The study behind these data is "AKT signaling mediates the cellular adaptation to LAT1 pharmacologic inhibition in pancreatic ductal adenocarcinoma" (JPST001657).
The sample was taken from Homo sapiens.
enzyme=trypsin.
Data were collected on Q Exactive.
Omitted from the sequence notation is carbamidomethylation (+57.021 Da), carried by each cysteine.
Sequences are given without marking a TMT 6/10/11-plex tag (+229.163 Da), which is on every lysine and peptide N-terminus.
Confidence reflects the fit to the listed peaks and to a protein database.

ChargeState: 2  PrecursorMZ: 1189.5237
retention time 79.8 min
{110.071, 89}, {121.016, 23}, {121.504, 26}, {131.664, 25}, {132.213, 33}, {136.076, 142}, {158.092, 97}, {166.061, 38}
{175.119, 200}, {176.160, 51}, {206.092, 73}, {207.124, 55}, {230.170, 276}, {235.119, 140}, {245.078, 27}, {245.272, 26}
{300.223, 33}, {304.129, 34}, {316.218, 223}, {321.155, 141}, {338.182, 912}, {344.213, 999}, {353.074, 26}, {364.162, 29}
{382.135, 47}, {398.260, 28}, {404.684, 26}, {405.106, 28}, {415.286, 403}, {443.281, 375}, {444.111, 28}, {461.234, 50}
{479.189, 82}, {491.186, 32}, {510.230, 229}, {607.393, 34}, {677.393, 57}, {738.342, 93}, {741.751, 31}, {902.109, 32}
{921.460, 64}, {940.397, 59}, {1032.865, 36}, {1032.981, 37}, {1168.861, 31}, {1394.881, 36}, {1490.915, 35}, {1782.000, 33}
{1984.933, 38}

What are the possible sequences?
#1 NVPHEDICEDSDIDGDYR [near certain, 99%]

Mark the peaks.
175.119 [y1+]; 338.182 [y2+]; 510.230 [y4+]; 738.342 [y6+]; 940.397 [y8+]; 344.213 [b1+]; 443.281 [b2+]; 677.393 [b4+]; 921.460 [b6+]; 158.092 [y1-NH3+]; 321.155 [y2-NH3+]; 316.218 [a1+]; 415.286 [a2+]; 207.124 [int PH-CO]; 235.119 [int PH]; 245.078 [int ED]; 364.162 [int PHE]; 382.135 [int HED]; 405.106 [int CED]; 479.189 [int PHED]; 110.071 [immonium H]; 136.076 [immonium Y]; 230.170 [tag ion]

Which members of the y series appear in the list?
y1, y2, y4, y6 and y8.